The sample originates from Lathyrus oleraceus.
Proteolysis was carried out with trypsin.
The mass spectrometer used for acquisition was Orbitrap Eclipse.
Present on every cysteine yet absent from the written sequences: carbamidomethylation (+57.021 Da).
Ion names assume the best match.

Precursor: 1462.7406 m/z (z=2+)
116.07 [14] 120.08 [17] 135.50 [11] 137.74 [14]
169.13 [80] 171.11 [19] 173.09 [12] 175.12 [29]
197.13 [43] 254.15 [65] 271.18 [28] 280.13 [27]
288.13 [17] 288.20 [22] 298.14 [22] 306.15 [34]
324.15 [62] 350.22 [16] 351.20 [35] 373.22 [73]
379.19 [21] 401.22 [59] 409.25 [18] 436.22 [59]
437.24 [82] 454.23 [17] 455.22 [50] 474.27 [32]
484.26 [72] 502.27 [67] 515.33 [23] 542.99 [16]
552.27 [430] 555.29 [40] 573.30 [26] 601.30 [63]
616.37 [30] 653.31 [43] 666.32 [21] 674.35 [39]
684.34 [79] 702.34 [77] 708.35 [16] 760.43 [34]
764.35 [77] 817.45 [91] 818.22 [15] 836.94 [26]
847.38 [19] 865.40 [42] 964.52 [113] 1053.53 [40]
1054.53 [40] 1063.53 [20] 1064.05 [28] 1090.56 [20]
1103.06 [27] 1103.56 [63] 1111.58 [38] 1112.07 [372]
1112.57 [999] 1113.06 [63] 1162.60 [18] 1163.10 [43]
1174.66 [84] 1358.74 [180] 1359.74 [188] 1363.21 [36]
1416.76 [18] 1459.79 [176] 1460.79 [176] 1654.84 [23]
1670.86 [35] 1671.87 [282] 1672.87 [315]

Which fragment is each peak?
175.12 (y1), 288.20 (y2), 515.33 (y5), 616.37 (y6), 760.43 (y8), 817.45 (y9), 964.52 (y10), 1174.66 (y12), 1358.74 (y14), 1459.79 (y15), 1671.87 (y17), 1063.53 (y21²⁺), 1112.07 (y22²⁺), 298.14 (b3), 454.23 (b5), 601.30 (b6), 702.34 (b7), 271.18 (y2-NH3), 1654.84 (y17-NH3), 1054.53 (y21-H2O²⁺), 1103.06 (y22-H2O²⁺), 1103.56 (y22-NH3²⁺), 280.13 (b3-H2O), 379.19 (b4-H2O), 436.22 (b5-H2O), 684.34 (b7-H2O), 173.09 (a2), 573.30 (a6), 674.35 (a7), 254.15 (int(PVG)), 288.13 (int(GFT-H2O)), 306.15 (int(GFT)), 324.15 (int(PPE)), 401.22 (int(PVGF)), 437.24 (int(PPEL)), 455.22 (int(PELD)), 502.27 (int(PVGFT)), 552.27 (int(PPELD)), 120.08 (Imm-F), 1359.74 (y14 isotope), 1460.79 (y15 isotope), 1672.87 (y17 isotope)

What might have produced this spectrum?
EAPVGFTPPELDPN[Deamidated]TPSPIFGGSTGGLLR
ID confidence: 98%

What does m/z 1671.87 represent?
mz=1671.87; ion=y17; description=the last 17 residues (PNTPSPIFGGSTGGLLR), charge 1+